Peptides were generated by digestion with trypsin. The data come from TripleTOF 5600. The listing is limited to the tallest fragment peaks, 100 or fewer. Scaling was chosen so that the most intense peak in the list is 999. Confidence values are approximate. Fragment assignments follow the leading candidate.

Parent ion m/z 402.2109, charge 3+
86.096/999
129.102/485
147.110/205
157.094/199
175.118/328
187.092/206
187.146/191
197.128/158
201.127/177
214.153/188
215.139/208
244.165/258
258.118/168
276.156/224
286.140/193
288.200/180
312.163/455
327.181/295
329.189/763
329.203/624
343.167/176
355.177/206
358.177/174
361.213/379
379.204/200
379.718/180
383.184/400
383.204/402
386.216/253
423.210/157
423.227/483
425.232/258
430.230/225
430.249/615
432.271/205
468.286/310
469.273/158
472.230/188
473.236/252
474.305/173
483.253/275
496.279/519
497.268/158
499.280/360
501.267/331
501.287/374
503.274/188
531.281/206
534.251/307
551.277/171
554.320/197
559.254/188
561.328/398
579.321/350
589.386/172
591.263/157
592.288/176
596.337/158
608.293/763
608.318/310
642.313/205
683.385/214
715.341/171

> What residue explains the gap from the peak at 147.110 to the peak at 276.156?
The observed gap, 129.046, agrees with the residue mass of glutamate (E), 129.043.

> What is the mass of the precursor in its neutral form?
The expression (m/z − 1.00728) × 3 evaluates to 1203.611 Da.

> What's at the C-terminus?
That is lysine (K).

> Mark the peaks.
86.096 is imm(L/I), 608.293 is y5, 496.279 is b5, 129.102 is y1-H2O, 423.227 is y3, 383.184 is b4, 579.321 is b6-H2O, 534.251 is y4-NH3, 276.156 is y2, 355.177 is y6++, 147.110 is y1, 551.277 is y4, 591.263 is y5-NH3

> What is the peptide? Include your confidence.
- APVDITGQFEK, probability 99%

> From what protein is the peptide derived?
Cysteine--tRNA ligase, cytoplasmic (CARS1, P49589), residues 472 to 482.

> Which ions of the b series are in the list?
b4 and b5.